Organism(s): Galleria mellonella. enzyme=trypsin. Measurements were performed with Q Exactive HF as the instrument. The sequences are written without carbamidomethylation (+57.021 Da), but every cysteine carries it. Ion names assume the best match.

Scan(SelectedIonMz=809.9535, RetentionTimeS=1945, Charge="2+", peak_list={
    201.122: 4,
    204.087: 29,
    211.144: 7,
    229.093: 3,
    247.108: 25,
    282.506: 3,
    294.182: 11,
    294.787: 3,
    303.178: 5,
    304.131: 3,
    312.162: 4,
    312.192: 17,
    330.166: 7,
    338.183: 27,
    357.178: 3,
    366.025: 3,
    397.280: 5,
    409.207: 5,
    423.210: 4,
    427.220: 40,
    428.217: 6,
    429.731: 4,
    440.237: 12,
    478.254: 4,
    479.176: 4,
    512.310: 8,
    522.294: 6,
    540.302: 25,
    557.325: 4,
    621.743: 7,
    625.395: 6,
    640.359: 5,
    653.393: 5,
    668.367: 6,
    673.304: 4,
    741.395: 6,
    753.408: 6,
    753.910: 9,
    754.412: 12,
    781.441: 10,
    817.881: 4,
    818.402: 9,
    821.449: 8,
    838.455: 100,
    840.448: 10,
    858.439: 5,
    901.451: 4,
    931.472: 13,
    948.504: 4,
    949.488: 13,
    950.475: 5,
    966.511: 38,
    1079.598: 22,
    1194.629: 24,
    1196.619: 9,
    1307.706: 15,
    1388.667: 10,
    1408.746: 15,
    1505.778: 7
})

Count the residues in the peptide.
Residue count: 14.

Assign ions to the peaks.
303.178 y2 +QR; 440.237 y3 +H; 640.359 y5 +SI; 741.395 y6 +T; 838.455 y7 +P; 966.511 y8 +Q; 1079.598 y9 +I; 1194.629 y10 +D; 1307.706 y11 +L; 1408.746 y12 +T; 753.408 y13++ +P; 211.144 b2 +IP; 312.192 b3 +T; 540.302 b5 +LD; 653.393 b6 +I; 781.441 b7 +Q; 423.210 y3-NH3; 948.504 y8-H2O; 949.488 y8-NH3; 294.182 b3-H2O; 522.294 b5-H2O; 512.310 a5; 625.395 a6; 201.122 int(SI); 330.166 int(TLD); 338.183 int(SIH); 357.178 int(DIQ); 427.220 int(PTLD); 668.367 int(PTLDIQ); 753.910 y13++ 13C; 754.412 y13++ 13C2

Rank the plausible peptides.
IPTLDIQPTSIHQR
Confidence: 0.99

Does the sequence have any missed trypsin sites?
It has none.